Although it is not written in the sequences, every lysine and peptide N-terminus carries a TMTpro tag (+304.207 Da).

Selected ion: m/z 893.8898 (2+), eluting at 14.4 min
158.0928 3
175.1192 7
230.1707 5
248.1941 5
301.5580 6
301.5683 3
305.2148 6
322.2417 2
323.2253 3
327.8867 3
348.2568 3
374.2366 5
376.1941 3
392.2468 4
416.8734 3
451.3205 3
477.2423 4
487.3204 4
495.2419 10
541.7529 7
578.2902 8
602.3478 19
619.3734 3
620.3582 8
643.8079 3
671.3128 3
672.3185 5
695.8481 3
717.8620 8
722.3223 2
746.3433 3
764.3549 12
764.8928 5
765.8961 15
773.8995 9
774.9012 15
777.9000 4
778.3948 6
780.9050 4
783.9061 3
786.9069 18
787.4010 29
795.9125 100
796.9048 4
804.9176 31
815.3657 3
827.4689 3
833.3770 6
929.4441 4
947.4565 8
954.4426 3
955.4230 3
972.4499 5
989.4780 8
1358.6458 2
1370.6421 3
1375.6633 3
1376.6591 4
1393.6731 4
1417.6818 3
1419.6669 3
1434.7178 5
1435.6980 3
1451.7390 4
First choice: S(ph)LDS(ph)RGETTGSGR - very high, 98%
PTMs: phosphorylation on S1 and phosphorylation on S4; Elemental formula: C58[13C]7H114N20[15N]2O32P2; Calculated mass: 1785.7620 Da; Matched intensity: 18%; Backbone bonds with an ion: 5 of 12; Protein's organism: Mus musculus; Precursor neutral mass: 1785.765 Da
Explained peaks:
- y_1, 175.1192
- y_4, 376.1941
- y_5, 477.2423
- y_6, 578.2902
- y_8, 764.3549
- y_1-NH3, 158.0928
- y_8-H2O, 746.3433
- y_10-H3PO4, 989.4780
- y_10-H3PO4 2+, 495.2419
- b_2-H3PO4, 487.3204
- b_3-H3PO4, 602.3478
- cleaved tag, 305.2148

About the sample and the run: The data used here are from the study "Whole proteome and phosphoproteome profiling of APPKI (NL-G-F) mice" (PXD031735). This one is from Mus musculus. Conditions of this sample: material: brain. The digestion used trypsin. These are HCD spectra acquired on Q Exactive HF.